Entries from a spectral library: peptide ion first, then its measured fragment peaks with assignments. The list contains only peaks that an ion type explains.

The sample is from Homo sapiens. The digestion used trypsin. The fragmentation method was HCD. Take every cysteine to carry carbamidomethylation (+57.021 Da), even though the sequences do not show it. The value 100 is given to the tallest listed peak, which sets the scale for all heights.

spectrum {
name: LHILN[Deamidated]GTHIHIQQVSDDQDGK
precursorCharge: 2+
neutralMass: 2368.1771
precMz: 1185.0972
mass 110.071, int 7, ion imm. H
mass 204.134, int 8, ion y2
mass 223.155, int 5, ion a2
mass 251.150, int 91, ion b2
mass 319.164, int 6, ion y3
mass 364.234, int 100, ion b3
mass 429.208, int 6, ion y4-H2O
mass 430.192, int 7, ion y4-NH3
mass 447.219, int 23, ion y4
mass 477.319, int 20, ion b4
mass 562.247, int 28, ion y5
mass 592.346, int 71, ion b5
mass 750.407, int 8, ion b7
mass 764.301, int 46, ion y7
mass 863.371, int 11, ion y8
mass 887.475, int 24, ion b8
mass 889.434, int 20, ion y16^2+
mass 946.934, int 11, ion y17^2+
mass 974.415, int 7, ion y9-NH3
mass 991.433, int 9, ion y9
mass 1000.552, int 27, ion b9
mass 1003.475, int 19, ion y18^2+
mass 1051.011, int 7, ion y19-H2O^2+
mass 1060.023, int 32, ion y19^2+
mass 1083.522, int 42, ion b19^2+
mass 1102.468, int 19, ion y10-NH3
mass 1119.503, int 8, ion y10
mass 1137.615, int 11, ion b10
mass 1176.090, int 78, ion parent-H2O^2+
mass 1232.571, int 11, ion y11
mass 1250.704, int 22, ion b11
mass 1369.648, int 36, ion y12
mass 1378.770, int 7, ion b12
mass 1605.898, int 8, ion b14
mass 1619.760, int 10, ion y14
mass 1777.837, int 36, ion y16
mass 1923.001, int 17, ion b17
mass 2005.967, int 10, ion y18
}
Match confidence: almost certain, 99%

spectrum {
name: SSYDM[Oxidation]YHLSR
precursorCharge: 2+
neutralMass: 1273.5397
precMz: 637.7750
mass 110.072, int 5, ion imm. H
mass 136.076, int 100, ion imm. Y
mass 147.077, int 25, ion a2
mass 175.072, int 28, ion b2
mass 175.119, int 24, ion y1
mass 223.108, int 13, ion SY-CO internal
mass 251.103, int 8, ion SY internal
mass 251.150, int 3, ion HL internal
mass 262.151, int 65, ion y2
mass 263.070, int 6, ion DM[Oxidation] internal
mass 279.098, int 15, ion YD internal
mass 320.124, int 20, ion b3-H2O
mass 338.182, int 3, ion y5^2+
mass 366.131, int 7, ion SYD internal
mass 375.236, int 69, ion y3
mass 379.701, int 15, ion y6-CH4SO^2+
mass 411.700, int 20, ion y6^2+
mass 426.133, int 9, ion YDM[Oxidation] internal
mass 435.152, int 6, ion b4-H2O
mass 437.215, int 16, ion y7-CH4SO^2+
mass 453.163, int 17, ion b4
mass 469.214, int 26, ion y7^2+
mass 495.269, int 3, ion y4-NH3
mass 512.295, int 85, ion y4
mass 518.747, int 42, ion y8-CH4SO^2+
mass 536.198, int 4, ion b5-CH4SO
mass 541.741, int 6, ion y8-H2O^2+
mass 550.746, int 60, ion y8^2+
mass 562.264, int 21, ion y9-CH4SO^2+
mass 582.188, int 4, ion b5-H2O
mass 585.256, int 4, ion y9-H2O^2+
mass 594.263, int 26, ion y9^2+
mass 600.197, int 5, ion b5
mass 605.779, int 87, ion parent-CH4SO^2+
mass 628.773, int 13, ion parent-H2O^2+
mass 675.358, int 64, ion y5
mass 758.395, int 43, ion y6-CH4SO
mass 822.394, int 24, ion y6
mass 836.323, int 6, ion b7-CH4SO
mass 872.321, int 7, ion a7
mass 873.425, int 65, ion y7-CH4SO
mass 900.318, int 11, ion b7
mass 937.421, int 49, ion y7
mass 949.410, int 5, ion b8-CH4SO
mass 985.409, int 4, ion a8
mass 1013.406, int 6, ion b8
mass 1036.486, int 29, ion y8-CH4SO
mass 1100.482, int 23, ion y8
}
Match confidence: almost certain, 99%

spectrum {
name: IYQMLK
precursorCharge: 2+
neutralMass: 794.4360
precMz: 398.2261
mass 129.103, int 23, ion y1-H2O
mass 130.086, int 12, ion y1-NH3
mass 136.076, int 63, ion imm. Y
mass 147.113, int 22, ion y1
mass 242.186, int 3, ion y2-H2O
mass 249.160, int 64, ion a2
mass 260.197, int 6, ion y2
mass 277.155, int 12, ion b2
mass 292.130, int 15, ion YQ internal
mass 373.192, int 6, ion QML internal
mass 391.238, int 20, ion y3
mass 405.218, int 5, ion b3
mass 423.171, int 8, ion YQM internal
mass 501.286, int 29, ion y4-H2O
mass 502.272, int 36, ion y4-NH3
mass 519.224, int 7, ion b4-NH3
mass 519.294, int 53, ion y4
mass 682.362, int 100, ion y5
}
Match confidence: almost certain, 98%